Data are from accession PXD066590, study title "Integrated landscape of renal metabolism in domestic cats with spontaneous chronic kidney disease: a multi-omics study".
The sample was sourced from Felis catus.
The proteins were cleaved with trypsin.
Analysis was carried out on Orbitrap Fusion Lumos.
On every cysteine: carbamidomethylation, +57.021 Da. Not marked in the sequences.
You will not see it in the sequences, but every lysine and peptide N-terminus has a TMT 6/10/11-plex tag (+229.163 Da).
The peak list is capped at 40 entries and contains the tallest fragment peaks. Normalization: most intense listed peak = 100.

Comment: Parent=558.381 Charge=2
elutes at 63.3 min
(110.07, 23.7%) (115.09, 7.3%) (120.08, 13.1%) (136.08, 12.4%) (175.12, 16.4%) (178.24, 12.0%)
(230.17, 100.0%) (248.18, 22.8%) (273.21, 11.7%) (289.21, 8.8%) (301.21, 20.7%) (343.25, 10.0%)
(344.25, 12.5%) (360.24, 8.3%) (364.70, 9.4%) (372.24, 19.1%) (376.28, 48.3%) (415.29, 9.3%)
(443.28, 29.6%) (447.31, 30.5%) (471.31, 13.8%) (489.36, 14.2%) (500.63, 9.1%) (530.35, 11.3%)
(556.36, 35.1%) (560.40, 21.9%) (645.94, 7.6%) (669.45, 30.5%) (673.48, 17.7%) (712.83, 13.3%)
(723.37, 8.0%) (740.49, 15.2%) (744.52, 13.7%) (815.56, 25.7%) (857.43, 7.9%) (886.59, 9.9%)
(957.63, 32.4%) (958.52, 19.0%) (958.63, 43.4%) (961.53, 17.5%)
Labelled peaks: 376.28 -> y1 +K | 447.31 -> y2 +A | 560.40 -> y3 +L | 673.48 -> y4 +I | 744.52 -> y5 +A | 815.56 -> y6 +A | 301.21 -> b1 +A | 372.24 -> b2 +A | 443.28 -> b3 +A | 556.36 -> b4 +I | 669.45 -> b5 +L | 740.49 -> b6 +A | 273.21 -> a1 | 344.25 -> a2 | 415.29 -> a3 | 230.17 -> intact tag
Likeliest peptide: AAAILAK - 0.95; AAALLAK - 0.05
Matched intensity: 56% | Observed mass: 1114.747 Da | Order taken from the database: none